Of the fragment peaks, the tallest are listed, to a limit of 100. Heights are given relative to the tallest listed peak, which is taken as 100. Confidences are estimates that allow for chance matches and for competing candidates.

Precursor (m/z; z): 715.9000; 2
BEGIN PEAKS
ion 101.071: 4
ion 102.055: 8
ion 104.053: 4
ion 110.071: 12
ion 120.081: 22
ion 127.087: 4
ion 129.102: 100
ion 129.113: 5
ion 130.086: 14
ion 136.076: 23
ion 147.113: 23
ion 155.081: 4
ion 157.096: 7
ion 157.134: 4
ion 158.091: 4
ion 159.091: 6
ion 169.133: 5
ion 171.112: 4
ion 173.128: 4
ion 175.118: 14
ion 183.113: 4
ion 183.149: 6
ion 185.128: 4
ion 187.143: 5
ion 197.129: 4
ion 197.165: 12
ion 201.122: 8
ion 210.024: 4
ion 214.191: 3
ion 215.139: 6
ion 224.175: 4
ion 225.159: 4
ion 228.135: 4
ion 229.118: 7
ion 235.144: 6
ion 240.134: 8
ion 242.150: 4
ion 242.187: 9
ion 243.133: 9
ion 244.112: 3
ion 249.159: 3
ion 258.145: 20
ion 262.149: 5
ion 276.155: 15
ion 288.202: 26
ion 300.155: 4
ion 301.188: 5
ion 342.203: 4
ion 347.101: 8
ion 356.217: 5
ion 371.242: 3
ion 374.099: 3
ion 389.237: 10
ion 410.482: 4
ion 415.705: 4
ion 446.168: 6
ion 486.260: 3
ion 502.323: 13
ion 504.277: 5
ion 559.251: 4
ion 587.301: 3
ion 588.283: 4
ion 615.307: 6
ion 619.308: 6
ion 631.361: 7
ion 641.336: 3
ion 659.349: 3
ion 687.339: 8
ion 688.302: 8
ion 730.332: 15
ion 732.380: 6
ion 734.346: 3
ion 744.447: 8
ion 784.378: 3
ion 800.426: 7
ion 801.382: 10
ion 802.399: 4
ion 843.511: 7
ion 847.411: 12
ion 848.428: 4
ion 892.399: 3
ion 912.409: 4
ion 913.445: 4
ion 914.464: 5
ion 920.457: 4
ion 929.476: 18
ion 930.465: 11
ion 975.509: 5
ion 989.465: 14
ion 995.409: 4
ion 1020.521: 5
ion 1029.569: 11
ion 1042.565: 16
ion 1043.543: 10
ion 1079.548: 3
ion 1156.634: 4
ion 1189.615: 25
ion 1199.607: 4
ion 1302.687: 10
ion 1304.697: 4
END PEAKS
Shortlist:
1) KIC[Carbamidomethyl]GEVLELLEK (99%)
Chemical formula: C63H111N15O20S | Theoretical neutral mass: 1429.7851 Da | From protein: 14-3-3 domain-containing protein (DPMN_189858, A0A9D4IB75) | Residues: 99-110 | Cleavage: one end was not made by the enzyme | Residues whose order the peaks leave open: G4-E5
Identified fragments:
* 102.055 = E immonium
* 129.102 = y1-H2O
* 130.086 = y1-NH3
* 147.113 = y1
* 214.191 = a2
* 224.175 = b2-H2O
* 225.159 = b2-NH3
* 242.187 = b2
* 258.145 = y2-H2O
* 276.155 = y2
* 342.203 = int EVL
* 347.101 = int C[Carbamidomethyl]GE
* 356.217 = int LEL
* 389.237 = y3
* 446.168 = int C[Carbamidomethyl]GEV
* 502.323 = y4
* 588.283 = b5
* 631.361 = y5
* 659.349 = a6
* 687.339 = b6
* 744.447 = y6
* 800.426 = b7
* 843.511 = y7
* 929.476 = b8
* 1029.569 = y9
* 1042.565 = b9
* 1189.615 = y10
* 1302.687 = y11

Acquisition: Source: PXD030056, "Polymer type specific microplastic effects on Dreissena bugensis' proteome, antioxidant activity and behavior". The sample is from Dreissena rostriformis bugensis. The protein sample was treated with trypsin for digestion. MS used: Q Exactive HF-X.